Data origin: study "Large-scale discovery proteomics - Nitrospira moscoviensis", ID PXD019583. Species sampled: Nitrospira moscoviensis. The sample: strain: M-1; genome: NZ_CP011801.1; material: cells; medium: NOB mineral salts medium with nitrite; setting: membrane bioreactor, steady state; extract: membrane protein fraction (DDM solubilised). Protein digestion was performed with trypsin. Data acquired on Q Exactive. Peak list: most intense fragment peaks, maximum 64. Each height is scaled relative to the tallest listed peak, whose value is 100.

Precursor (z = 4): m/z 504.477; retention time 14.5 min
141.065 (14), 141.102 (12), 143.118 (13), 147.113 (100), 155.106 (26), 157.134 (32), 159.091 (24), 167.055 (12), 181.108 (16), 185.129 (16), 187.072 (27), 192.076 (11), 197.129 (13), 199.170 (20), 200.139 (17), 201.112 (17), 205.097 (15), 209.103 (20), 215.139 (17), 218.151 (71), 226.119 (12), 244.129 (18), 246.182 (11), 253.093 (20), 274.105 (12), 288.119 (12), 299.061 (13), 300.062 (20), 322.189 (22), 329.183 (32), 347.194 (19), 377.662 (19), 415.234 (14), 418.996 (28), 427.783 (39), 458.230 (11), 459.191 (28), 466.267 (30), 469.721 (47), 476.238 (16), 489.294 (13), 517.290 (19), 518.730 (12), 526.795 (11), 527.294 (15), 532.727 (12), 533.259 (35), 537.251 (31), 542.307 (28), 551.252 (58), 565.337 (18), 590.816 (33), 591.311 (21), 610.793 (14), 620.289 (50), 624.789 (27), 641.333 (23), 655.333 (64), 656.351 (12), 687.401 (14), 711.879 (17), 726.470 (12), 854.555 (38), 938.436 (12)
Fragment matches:
147.113,y1 +K
218.151,y2 +A
347.194,y3 +E
476.238,y4 +E
533.259,y5 +G
620.289,y6 +S
185.129,b2 +IA
322.189,b3 +H
938.436,b8
469.721,b8++
551.252,b9++ +Y
624.789,b10++ +F
200.139,y2-H2O
329.183,y3-H2O
458.230,y4-H2O
157.134,a2
274.105,SGE internal
Peptide candidates: {"IAHDTERDYFM[+15.9949]SGEEAK": "99%"}
Modifications: oxidation on M11; Calculated mass: 2013.8738 Da; Backbone bonds with an ion: 11 of 16; Taxon: Nitrospira moscoviensis; Neutral mass: 2013.879 Da; Residues whose order the peaks leave open: I1-A2, D4-D8